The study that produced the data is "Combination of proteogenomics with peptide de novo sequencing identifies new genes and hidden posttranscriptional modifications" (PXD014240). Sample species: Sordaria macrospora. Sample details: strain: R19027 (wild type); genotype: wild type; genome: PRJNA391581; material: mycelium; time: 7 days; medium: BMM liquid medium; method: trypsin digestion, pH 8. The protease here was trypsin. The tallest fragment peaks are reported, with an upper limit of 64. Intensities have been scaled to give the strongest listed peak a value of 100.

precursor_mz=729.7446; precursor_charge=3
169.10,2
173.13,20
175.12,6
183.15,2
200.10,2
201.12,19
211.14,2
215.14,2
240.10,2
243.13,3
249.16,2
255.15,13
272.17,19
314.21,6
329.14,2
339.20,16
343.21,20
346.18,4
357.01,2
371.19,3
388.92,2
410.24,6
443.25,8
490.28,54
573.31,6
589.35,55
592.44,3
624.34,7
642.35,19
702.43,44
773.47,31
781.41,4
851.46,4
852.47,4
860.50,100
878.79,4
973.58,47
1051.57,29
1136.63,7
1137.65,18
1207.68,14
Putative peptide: SIIEQAPLQAYISALVFAPR
Est. probability: 0.99
Runners-up: none in contention
Elemental formula: C102H163N25O28
Share of listed intensity explained: 91%
From protein: NACHT domain-containing protein (SMACR_12881, A0A8S8Z9F5)
Residues: 410-429
Taxon: Sordaria macrospora
Order taken from the database: S1-I2, Q5-A6, P7-L8
Ion assignments:
169.10,2 <internal AP>
173.13,20 <a2>
175.12,6 <y1>
183.15,2 <internal PL-CO>
200.10,2 <internal QA>
201.12,19 <b2>
211.14,2 <internal PL>
215.14,2 <internal IE-CO>
240.10,2 <?>
243.13,3 <internal IE>
249.16,2 <?>
255.15,13 <y2-NH3>
272.17,19 <y2>
314.21,6 <b3>
329.14,2 <internal EQA>
339.20,16 <internal PLQ>
343.21,20 <y3>
346.18,4 <?>
357.01,2 <?>
371.19,3 <?>
388.92,2 <?>
410.24,6 <internal QAPL>
443.25,8 <b4>
490.28,54 <y4>
573.31,6 <?>
589.35,55 <y5>
592.44,3 <?>
624.34,7 <b6-H2O>
642.35,19 <b6>
702.43,44 <y6>
773.47,31 <y7>
781.41,4 <?>
851.46,4 <?>
852.47,4 <b8>
860.50,100 <y8>
878.79,4 <?>
973.58,47 <y9>
1051.57,29 <b10>
1136.63,7 <y10>
1137.65,18 <?>
1207.68,14 <y11>